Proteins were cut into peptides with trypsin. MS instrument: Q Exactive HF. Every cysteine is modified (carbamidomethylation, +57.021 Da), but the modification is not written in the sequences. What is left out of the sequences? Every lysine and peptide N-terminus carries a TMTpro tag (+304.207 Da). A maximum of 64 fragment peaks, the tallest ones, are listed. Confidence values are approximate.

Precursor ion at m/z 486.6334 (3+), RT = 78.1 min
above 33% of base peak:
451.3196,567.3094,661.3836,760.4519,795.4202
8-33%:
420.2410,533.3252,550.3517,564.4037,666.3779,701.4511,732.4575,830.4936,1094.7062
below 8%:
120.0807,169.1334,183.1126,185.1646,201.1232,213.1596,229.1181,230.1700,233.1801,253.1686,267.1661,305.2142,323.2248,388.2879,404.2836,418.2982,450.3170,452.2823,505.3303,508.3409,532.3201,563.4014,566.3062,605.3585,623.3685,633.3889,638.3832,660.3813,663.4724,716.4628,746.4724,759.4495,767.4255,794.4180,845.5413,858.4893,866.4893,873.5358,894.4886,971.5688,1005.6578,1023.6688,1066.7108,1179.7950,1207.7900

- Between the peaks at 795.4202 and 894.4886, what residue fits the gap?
  The separation is 99.0684, consistent with valine (V) at residue mass 99.0684.

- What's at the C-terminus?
  K, lysine.

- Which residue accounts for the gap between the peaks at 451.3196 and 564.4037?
  The peaks are 113.0841 apart, matching leucine or isoleucine (L/I) with residue mass 113.0841.

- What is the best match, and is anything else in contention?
  FDVEVLK
Confidence: 0.99
Other candidates: none

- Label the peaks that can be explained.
  120.0807 -> imm. F; 305.2142 -> whole tag; 451.3196 -> y1+; 452.2823 -> b1+; 564.4037 -> y2+; 567.3094 -> b2+; 638.3832 -> a3+; 663.4724 -> y3+; 666.3779 -> b3+; 767.4255 -> a4+; 795.4202 -> b4+; 866.4893 -> a5+; 894.4886 -> b5+

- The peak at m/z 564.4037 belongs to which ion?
  The peak at m/z 564.4037 is the ion y2+, which here means the last 2 residues (LK), charge 1+.

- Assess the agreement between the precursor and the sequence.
  The theoretical value, m/z 486.6335, yields a relative error of -0.2 ppm.